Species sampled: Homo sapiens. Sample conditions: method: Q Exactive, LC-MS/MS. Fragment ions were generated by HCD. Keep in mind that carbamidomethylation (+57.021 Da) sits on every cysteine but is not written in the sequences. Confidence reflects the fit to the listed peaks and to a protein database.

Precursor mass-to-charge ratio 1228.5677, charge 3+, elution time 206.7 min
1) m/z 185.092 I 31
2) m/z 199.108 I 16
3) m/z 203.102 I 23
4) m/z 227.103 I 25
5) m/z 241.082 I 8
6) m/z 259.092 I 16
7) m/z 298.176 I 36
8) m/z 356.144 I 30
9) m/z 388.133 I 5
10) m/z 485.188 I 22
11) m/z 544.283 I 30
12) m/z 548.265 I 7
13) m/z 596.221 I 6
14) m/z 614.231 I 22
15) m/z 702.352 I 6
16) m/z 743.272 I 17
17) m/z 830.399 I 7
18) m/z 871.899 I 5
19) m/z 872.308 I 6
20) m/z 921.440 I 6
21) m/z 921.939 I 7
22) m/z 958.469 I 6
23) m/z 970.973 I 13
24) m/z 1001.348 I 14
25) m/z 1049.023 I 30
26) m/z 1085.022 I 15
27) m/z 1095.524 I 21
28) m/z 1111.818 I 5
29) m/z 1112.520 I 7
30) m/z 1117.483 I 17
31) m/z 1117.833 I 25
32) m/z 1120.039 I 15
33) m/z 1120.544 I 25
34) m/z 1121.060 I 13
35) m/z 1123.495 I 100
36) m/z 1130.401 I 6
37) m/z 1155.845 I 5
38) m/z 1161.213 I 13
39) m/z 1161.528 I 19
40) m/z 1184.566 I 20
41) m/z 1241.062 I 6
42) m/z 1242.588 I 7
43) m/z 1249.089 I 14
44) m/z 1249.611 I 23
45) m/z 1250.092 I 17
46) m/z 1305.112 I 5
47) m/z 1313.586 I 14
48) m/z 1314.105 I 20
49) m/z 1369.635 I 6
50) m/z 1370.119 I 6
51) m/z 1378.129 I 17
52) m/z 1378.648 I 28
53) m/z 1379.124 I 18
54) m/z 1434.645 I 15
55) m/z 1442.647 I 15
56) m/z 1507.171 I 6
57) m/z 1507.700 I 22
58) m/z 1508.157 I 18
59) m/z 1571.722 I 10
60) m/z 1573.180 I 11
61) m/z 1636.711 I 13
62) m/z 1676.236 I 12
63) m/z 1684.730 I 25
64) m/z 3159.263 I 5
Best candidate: TTIPEEEEEEEEAAGVVVEEELFHQQGTPRASN
Conf.: 0.99
Elemental formula: C155H239N41O63
Monoisotopic mass: 3682.6758 Da
Matched intensity: 58%
Taxon: Homo sapiens
Stretches of unproven order: P4-E5, G15-V16, E19-L22, G27-T28, P29-N33
Assignments: 185.09 [b2-H2O+] | 203.10 [b2+] | 298.18 [b3-H2O+] | 356.14 [internal PEE] | 388.13 [internal EEE] | 485.19 [internal PEEE] | 544.28 [y5+] | 548.27 [y10++] | 614.23 [internal PEEEE] | 702.35 [y7+] | 743.27 [internal PEEEEE] | 830.40 [y8+] | 871.90 [y15++] | 921.44 [y16++] | 921.94 [y16++ isotope] | 958.47 [y9+] | 970.97 [y17++] | 1049.02 [y19++] | 1095.52 [y10+] | 1120.04 [y21++] | 1120.54 [y21++ isotope] | 1123.50 [y30+++] | 1184.57 [y22++] | 1242.59 [y11+] | 1249.09 [y23++] | 1305.11 [y24-NH3++] | 1369.64 [y25-NH3++] | 1378.13 [y25++] | 1442.65 [y26++] | 1507.17 [y27++] | 1571.72 [y28++] | 1676.24 [y30-NH3++] | 1684.73 [y30++]